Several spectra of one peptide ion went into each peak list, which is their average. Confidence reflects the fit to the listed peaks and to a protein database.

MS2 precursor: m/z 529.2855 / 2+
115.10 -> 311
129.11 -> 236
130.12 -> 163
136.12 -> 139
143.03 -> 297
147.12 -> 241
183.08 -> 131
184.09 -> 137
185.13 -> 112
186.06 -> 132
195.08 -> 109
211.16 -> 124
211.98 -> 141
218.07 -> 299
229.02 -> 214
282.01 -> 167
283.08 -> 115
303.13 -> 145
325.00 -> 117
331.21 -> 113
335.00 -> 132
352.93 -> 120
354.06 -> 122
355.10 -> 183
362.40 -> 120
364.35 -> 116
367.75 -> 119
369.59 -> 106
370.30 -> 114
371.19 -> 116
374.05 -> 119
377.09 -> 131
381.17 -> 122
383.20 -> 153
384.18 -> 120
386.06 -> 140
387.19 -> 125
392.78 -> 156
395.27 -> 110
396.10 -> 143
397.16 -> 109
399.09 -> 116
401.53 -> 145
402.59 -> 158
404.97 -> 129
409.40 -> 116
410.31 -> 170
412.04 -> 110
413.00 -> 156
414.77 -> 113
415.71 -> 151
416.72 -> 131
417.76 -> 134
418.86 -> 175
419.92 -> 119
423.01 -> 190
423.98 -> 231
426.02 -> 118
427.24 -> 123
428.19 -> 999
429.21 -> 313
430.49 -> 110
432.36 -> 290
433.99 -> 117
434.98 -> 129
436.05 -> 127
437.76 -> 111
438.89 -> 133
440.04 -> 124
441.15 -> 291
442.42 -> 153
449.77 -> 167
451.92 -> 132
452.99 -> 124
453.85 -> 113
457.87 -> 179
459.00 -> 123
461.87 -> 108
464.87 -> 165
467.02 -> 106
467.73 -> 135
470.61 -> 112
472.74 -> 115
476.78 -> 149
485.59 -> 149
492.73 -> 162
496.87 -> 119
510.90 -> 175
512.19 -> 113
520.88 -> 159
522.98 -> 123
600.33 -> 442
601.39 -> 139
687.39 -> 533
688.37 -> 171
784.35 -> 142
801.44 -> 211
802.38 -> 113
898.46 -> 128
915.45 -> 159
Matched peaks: 147.12: y1 | 218.07: y2 | 331.21: y3 | 428.19: y4 | 600.33: y6 | 687.39: y7 | 801.44: y8 | 915.45: y9 | 143.03: b2 | 371.19: b4 | 898.46: y9-NH3 | 354.06: b4-NH3 | 441.15: b5-NH3 | 115.10: a2 | 229.02: a3 | 429.21: y4 M+1 | 601.39: y6 M+1 | 688.37: y7 M+1 | 802.38: y8 M+1
Proposed sequence: AANNSATPIAK 99%
Calculated mass: 1056.5564 Da | Matched intensity: 32% | Bond coverage: 8 of 10 | Residues the ladder does not order: A6-T7

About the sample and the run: The sample derives from Zea mays. Fragmentation technique: HCD. The fragment scans are low resolution (about ±0.5 m/z).